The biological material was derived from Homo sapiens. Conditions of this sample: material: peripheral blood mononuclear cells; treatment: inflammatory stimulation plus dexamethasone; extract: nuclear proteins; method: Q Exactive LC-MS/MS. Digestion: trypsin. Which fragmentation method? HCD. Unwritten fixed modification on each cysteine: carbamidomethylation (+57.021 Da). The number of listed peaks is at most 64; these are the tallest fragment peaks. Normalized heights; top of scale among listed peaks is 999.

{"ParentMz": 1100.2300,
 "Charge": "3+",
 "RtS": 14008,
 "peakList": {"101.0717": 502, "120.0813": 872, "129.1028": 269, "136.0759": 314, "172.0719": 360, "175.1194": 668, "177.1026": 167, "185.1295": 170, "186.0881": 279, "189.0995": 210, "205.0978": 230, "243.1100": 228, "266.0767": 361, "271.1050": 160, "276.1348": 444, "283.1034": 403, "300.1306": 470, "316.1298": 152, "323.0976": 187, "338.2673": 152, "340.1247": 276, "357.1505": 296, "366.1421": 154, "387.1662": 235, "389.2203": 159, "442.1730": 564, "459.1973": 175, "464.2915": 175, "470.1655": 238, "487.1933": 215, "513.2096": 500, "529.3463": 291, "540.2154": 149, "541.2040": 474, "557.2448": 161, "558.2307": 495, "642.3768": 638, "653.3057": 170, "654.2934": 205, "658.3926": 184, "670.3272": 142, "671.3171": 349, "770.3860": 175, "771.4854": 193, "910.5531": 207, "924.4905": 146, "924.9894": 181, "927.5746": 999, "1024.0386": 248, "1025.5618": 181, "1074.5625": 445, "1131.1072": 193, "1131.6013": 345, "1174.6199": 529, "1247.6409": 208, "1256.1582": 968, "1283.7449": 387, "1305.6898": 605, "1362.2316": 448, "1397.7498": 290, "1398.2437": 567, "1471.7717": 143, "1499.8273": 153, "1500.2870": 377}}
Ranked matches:
#1 NGQGFALVYSITAQSTFNDLQDLREQILR selected as M+1, probability 90%
Chemical formula: C145H229N41O47; Monoisotopic mass: 3296.6790 Da; Stretches of unproven order: N1-G2, A13-Q14, S15-D19, L20-D22, L23-R24, Q26-L28
Explained peaks: Imm-Q 101.07, Imm-F 120.08, Imm-Y 136.08, b(2) 172.07, y(1) 175.12, int(GF-CO) 177.10, int(AL) 185.13, int(GQ) 186.09, int(GF) 205.10, int(GQG) 243.11, int(GFA) 276.13, b(3)-NH3 283.10, b(3) 300.13, b(4)-NH3 340.12, b(4) 357.15, int(GFAL) 389.22, y(7)++ 464.29, b(5)-NH3 487.19, y(4) 529.35, b(6)-H2O 557.24, b(6)-NH3 558.23, y(10)++ 642.38, y(5) 658.39, b(7)-H2O 670.33, b(7)-NH3 671.32, b(8)-NH3 770.39, y(7)-NH3 910.55, y(15)++ 924.49, y(15)++ iso1 924.99, y(7) 927.57, y(17)++ 1024.04, y(18)++ 1074.56, y(19)++ 1131.11, y(19)++ iso1 1131.60, y(20)++ 1174.62, y(21)-NH3++ 1247.64, y(21)++ 1256.16, y(10) 1283.74, y(22)++ 1305.69, y(23)++ 1362.23, y(24)++ 1397.75, y(24)++ iso1 1398.24